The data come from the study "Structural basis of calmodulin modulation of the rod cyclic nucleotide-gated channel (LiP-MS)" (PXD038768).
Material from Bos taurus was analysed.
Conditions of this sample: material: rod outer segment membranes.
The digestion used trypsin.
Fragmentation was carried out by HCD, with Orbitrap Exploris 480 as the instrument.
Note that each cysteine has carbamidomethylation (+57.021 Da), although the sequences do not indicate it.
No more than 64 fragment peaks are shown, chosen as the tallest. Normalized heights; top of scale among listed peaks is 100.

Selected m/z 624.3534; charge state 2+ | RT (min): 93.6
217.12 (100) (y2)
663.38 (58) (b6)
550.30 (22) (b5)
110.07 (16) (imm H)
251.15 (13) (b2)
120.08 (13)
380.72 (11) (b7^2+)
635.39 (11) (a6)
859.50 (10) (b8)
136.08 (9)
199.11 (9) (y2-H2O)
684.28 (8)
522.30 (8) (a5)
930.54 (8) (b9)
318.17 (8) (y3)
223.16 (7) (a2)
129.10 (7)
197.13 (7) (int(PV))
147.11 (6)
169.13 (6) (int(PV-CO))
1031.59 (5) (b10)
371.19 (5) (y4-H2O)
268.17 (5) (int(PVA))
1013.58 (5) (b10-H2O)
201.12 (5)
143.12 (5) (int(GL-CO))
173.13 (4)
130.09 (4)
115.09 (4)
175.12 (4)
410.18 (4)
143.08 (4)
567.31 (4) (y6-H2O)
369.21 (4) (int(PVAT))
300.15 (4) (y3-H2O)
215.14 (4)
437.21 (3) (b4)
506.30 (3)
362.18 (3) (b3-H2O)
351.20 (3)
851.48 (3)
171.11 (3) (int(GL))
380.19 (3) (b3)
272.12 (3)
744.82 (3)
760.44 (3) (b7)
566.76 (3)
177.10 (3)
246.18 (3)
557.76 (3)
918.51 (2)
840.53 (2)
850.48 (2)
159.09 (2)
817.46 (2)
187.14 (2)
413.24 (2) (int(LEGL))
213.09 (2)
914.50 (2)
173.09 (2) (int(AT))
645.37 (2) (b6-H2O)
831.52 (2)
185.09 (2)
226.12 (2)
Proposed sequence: HLEGLLPVATPT
Confidence in the match: 99%
Runners-up: n/a
Mods: none
Theoretical neutral mass: 1246.6921 Da
Explained intensity: 73%
Bonds covered: 9 of 11
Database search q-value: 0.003
Protein's organism: Bos taurus
Residues the ladder does not order: H1-L2, P11-T12